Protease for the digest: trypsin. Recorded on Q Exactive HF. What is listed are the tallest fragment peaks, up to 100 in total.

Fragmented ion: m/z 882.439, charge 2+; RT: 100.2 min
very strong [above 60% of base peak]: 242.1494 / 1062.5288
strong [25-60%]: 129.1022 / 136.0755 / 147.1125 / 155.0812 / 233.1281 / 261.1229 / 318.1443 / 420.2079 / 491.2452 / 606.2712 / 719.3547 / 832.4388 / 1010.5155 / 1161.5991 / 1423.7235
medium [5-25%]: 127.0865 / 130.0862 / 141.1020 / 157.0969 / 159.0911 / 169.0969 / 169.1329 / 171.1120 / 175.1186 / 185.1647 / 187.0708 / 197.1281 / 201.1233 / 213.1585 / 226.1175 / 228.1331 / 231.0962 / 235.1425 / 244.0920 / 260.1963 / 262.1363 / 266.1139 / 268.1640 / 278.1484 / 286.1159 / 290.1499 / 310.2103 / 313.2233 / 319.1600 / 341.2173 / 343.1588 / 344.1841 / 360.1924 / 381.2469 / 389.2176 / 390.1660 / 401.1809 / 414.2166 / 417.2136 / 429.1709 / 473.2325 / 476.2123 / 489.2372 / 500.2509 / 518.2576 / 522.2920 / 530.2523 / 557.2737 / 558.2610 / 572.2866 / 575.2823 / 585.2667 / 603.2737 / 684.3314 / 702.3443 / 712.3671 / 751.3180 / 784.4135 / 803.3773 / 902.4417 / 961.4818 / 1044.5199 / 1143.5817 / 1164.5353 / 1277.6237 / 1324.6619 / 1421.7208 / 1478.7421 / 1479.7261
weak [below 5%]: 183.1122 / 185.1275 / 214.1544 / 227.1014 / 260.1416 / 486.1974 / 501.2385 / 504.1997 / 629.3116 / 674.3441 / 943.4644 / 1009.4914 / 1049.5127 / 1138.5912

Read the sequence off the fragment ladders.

The precursor appears at m/z 882.439 with charge 2+; its neutral mass is 1762.863 Da.

Stepping through the y ions from the C-terminus, beginning from water plus a proton (19.018):
y1 147.1125: +128.0947 = K
y2 262.1363: +115.0238 = D
y3 319.1600: +57.0237 = G
y4 420.2079: +101.0479 = T
y5 491.2452: +71.0373 = A
y6 606.2712: +115.0260 = D
y7 719.3547: +113.0835 = L/I
y8 832.4388: +113.0841 = L/I
y9 961.4818: +129.0430 = E
y10 1062.5288: +101.0470 = T
y11 1161.5991: +99.0703 = V
y12 1324.6619: +163.0628 = Y
y13 1421.7208: +97.0589 = P
y14 1478.7421: +57.0213 = G
From: last y ion; to: whole peptide (MH+); difference: 285.13 = maybe E + R, or V + W; order not shown

From a start of one proton (1.007), the b ions read from the N-terminal end:
b? 157.0969: +156.0896 = maybe R, or G + V; order not shown
b? 343.1588: +186.0619 = maybe W, or A + D, or E + G; order not shown
b? 603.2737: +260.1149 = maybe L/I + M(+15.99), or P + Y; order not shown
b? 702.3443: +99.0706 = V

Across the two ladders, b 157.0969 to the complement of y 1478.7421: 129.04 = E

What the steps support is <gap 156.0896>EGPYVTELLDATGDK; they leave the rest open. I and L are not distinguished.

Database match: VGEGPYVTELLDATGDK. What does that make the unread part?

156.0896 Da is VG, whose residues add up to 156.090.
Its calculated mass is 1762.863 Da, and the precursor gives 1762.863.

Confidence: very strong
Fragment annotation:
- y10, 1062.53
- a2, 129.10
- y5, 491.25
- y6, 606.27
- y11, 1161.60
- int PY, 261.12
- int GP, 155.08
- y7, 719.35
- y8, 832.44
- y4, 420.21
- y1, 147.11
- int PY-28, 233.13
- imm Y, 136.08
- int GPY, 318.14
- int GEG, 244.09
- y9, 961.48
- y3, 319.16
- b2, 157.10
- int GE, 187.07
- y1-17, 130.09
- b6-18, 585.27
- int PYV, 360.19
- y12, 1324.66
- int GP-28, 127.09
- a6, 575.28
- y13, 1421.72
- b6, 603.27
- int GPYV, 417.21
- y10-18, 1044.52
- b4, 343.16
- y5-18, 473.23
- y14, 1478.74
- b7, 702.34
- int VT, 201.12
- int TE, 231.10
- y2, 262.14
- b7-18, 684.33
- y11-18, 1143.58
- y9-18, 943.46
- int VT-18, 183.11